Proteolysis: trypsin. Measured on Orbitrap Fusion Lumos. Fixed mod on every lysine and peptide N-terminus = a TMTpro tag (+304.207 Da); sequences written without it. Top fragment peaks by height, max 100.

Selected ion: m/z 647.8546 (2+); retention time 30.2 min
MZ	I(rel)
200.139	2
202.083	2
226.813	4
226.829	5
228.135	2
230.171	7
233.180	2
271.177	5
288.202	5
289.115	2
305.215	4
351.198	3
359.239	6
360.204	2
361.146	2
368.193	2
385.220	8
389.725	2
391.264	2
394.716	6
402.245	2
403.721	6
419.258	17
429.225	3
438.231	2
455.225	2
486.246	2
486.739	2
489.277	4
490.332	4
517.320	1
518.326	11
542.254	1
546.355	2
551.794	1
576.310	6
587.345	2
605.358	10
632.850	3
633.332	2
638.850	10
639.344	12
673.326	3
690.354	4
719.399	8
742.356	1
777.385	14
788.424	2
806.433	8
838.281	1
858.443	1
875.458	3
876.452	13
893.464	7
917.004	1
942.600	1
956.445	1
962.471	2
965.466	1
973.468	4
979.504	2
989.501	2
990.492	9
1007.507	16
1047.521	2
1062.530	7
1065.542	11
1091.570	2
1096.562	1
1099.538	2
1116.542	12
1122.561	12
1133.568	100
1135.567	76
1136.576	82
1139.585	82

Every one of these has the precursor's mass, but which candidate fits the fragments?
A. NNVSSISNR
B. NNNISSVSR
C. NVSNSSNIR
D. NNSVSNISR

C, i.e. NVSNSSNIR. Number of matched b and y ions: 6 for A, 2 for B, 14 for C and 6 for D.

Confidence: firm
Peak labels:
271.177	y2-NH3
288.202	y2
289.115	SNS internal
305.215	cleaved tag
385.220	y3-NH3
391.264	a1
402.245	y3
419.258	b1
489.277	y4
490.332	a2
518.326	b2
576.310	y5
587.345	b3-H2O
605.358	b3
638.850	precursor-H2O++
639.344	precursor-NH3++
673.326	y6-NH3
690.354	y6
719.399	b4
777.385	y7
788.424	b5-H2O
806.433	b5
858.443	y8-H2O
875.458	b6-H2O
876.452	y8
893.464	b6
989.501	b7-H2O
1007.507	b7